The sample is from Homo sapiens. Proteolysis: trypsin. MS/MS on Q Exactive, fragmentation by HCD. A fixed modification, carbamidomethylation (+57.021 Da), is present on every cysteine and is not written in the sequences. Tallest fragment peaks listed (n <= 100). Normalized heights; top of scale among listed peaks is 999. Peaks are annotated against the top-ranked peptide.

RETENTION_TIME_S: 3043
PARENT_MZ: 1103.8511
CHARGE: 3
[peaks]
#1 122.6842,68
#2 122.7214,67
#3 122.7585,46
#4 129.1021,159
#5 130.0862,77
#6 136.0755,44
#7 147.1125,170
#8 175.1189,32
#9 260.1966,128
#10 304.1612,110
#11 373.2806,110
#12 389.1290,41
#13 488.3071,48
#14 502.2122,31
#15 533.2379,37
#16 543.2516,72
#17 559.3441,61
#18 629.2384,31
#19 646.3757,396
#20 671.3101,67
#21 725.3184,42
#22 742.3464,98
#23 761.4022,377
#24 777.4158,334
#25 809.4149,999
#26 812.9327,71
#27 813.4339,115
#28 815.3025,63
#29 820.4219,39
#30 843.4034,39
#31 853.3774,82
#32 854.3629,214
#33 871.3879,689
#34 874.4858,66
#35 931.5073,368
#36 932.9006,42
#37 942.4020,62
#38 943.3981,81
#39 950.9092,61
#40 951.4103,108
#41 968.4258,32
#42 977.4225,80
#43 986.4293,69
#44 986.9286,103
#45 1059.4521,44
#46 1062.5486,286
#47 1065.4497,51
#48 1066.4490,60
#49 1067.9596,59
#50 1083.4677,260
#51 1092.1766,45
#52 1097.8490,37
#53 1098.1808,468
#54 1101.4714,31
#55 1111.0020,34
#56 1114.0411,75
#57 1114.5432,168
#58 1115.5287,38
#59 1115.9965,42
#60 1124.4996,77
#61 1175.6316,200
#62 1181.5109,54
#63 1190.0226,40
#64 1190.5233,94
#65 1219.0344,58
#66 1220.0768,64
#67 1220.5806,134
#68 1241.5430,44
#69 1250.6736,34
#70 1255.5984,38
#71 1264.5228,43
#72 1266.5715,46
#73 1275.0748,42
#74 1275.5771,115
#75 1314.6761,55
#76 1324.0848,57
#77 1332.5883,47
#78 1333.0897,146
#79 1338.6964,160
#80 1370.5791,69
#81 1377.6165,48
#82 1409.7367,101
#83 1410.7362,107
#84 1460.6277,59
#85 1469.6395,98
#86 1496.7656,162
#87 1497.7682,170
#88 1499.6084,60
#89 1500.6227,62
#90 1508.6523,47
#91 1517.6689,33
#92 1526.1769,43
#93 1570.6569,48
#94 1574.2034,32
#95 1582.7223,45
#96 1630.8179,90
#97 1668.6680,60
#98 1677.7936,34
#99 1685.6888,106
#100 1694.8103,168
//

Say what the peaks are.
| m/z | ion |
|---|---|
| 129.1021 | y1-18 |
| 130.0862 | y1-17 |
| 136.0755 | imm Y |
| 147.1125 | y1 |
| 260.1966 | y2 |
| 373.2806 | y3 |
| 389.1290 | int(N(+0.98)SAD) |
| 488.3071 | y4 |
| 533.2379 | b9-18^2 |
| 543.2516 | b4 |
| 559.3441 | y5 |
| 629.2384 | int(PDGTEE) |
| 646.3757 | y6 |
| 671.3101 | b5 |
| 725.3184 | b6-17 |
| 742.3464 | b6 |
| 761.4022 | y7 |
| 812.9327 | y15^2 |
| 813.4339 | y15^2 iso1 |
| 853.3774 | b7-18 |
| 854.3629 | b7-17 |
| 871.3879 | b7 |
| 874.4858 | y8 |
| 931.5073 | y9 |
| 942.4020 | b17-17^2 |
| 950.9092 | b17^2 |
| 951.4103 | b8-17 |
| 977.4225 | b18-18^2 |
| 986.4293 | b18^2 |
| 986.9286 | b18^2 iso1 |
| 1059.4521 | b19-17^2 |
| 1062.5486 | y10 |
| 1065.4497 | b9-18 |
| 1066.4490 | b9-17 |
| 1067.9596 | b19^2 |
| 1083.4677 | b9 |
| 1097.8490 | prec-18^3 |
| 1098.1808 | prec-17^3 |
| 1114.0411 | y21^2 |
| 1114.5432 | y21^2 iso1 |
| 1115.9965 | b20-17^2 |
| 1124.4996 | b20^2 |
| 1175.6316 | y11 |
| 1181.5109 | b21-17^2 |
| 1190.0226 | b21^2 |
| 1190.5233 | b21^2 iso1 |
| 1220.0768 | y23^2 |
| 1220.5806 | y23^2 iso1 |
| 1241.5430 | b11 |
| 1266.5715 | b23-17^2 |
| 1275.0748 | b23^2 |
| 1275.5771 | b23^2 iso1 |
| 1324.0848 | b24-17^2 |
| 1332.5883 | b24^2 |
| 1338.6964 | y12 |
| 1370.5791 | b12 |
| 1409.7367 | y13 |
| 1410.7362 | y13 iso1 |
| 1460.6277 | b27-17^2 |
| 1496.7656 | y14 |
| 1497.7682 | y14 iso1 |
| 1499.6084 | b13 |
| 1500.6227 | b13 iso1 |
| 1570.6569 | b14 |
| 1582.7223 | y29-17^2 |
| 1668.6680 | b15-17 |
| 1685.6888 | b15 |

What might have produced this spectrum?
QREEQAEPDGTEEADKSAYLMGLN(+0.98)SADLLK (99%)

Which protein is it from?
Myosin-7 (MYH7, P12883), residues 368 to 397.

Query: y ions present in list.
y1, y2, y3, y4, y5, y6, y7, y8, y9, y10, y11, y12, y13, y14, y15, y21 and y23.